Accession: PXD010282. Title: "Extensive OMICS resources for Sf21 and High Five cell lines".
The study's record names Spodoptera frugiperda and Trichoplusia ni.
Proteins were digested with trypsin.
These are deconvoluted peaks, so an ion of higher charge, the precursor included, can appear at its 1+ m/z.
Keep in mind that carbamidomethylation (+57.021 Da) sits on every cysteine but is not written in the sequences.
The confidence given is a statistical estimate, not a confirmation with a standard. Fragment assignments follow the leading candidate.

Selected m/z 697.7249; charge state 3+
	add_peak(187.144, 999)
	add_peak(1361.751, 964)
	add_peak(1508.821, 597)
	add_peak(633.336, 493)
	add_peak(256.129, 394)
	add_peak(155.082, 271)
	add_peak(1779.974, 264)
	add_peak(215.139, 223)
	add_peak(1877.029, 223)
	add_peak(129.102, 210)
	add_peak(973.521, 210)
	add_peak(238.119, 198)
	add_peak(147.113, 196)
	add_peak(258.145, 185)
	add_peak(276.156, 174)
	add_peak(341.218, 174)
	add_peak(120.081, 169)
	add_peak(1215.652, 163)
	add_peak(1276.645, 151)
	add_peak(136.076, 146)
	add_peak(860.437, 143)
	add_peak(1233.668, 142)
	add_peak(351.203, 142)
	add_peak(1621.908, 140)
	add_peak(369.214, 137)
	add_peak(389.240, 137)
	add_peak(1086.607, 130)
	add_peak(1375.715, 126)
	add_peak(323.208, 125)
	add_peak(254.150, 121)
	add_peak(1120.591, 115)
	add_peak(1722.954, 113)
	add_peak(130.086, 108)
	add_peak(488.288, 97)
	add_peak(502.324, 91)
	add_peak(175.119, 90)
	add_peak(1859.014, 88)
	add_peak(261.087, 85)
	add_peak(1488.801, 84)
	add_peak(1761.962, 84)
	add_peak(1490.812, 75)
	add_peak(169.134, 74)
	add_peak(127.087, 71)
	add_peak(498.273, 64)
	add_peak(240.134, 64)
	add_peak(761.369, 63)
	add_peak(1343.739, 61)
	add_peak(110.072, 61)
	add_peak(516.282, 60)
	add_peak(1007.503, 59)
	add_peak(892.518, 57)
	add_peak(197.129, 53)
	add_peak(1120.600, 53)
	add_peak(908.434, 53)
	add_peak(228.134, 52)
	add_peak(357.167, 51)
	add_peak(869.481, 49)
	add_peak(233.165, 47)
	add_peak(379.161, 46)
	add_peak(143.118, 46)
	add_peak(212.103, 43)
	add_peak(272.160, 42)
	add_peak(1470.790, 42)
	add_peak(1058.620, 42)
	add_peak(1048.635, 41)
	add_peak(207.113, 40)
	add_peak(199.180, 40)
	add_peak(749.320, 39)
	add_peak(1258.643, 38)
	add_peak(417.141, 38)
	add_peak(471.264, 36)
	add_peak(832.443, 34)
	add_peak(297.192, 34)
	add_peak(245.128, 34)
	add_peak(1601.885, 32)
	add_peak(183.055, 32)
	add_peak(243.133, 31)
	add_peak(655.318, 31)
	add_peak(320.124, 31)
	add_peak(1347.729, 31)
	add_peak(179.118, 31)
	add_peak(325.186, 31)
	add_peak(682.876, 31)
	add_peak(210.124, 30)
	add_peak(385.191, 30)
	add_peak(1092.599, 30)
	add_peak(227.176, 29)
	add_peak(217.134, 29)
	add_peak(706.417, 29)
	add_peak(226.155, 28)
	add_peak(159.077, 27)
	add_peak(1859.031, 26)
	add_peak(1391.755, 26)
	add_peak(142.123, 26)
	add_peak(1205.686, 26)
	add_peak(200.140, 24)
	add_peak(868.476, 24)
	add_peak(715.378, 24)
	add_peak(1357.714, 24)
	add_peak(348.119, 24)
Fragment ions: 110.072 is Imm-H, 120.081 is Imm-F, 127.087 is internal PG-CO, 129.102 is y1-H2O, 130.086 is y1-NH3, 147.113 is y1, 155.082 is internal PG, 159.077 is internal GT, 187.144 is a2, 197.129 is b2-H2O, 199.180 is internal LI-CO, 215.139 is b2, 217.134 is internal FP-CO, 227.176 is internal LI, 238.119 is internal PGT-H2O, 243.133 is internal IE, 245.128 is internal FP, 254.150 is internal GTI-H2O, 256.129 is internal PGT, 258.145 is y2-H2O, 272.160 is internal GTI, 276.156 is y2, 341.218 is a4, 351.203 is b4-H2O, 369.214 is b4, 389.240 is y3, 502.324 is y4, 516.282 is internal PGTIF, 892.518 is y8, 1048.635 is y9, 1343.739 is y12-H2O, 1361.751 is y12, 1490.812 is y13-H2O, 1508.821 is y13, 1621.908 is y14, 1722.954 is y15, 1761.962 is y16-H2O, 1779.974 is y16, 1859.014 is y17-H2O, 1877.029 is y17
ID: TLPGTIFPSERPGHVLIEK
Certainty: 50%
Not ruled out: TLPGTIFPSERPGHVLLEK (prob. 50%)
I/L variants: identical fragment masses.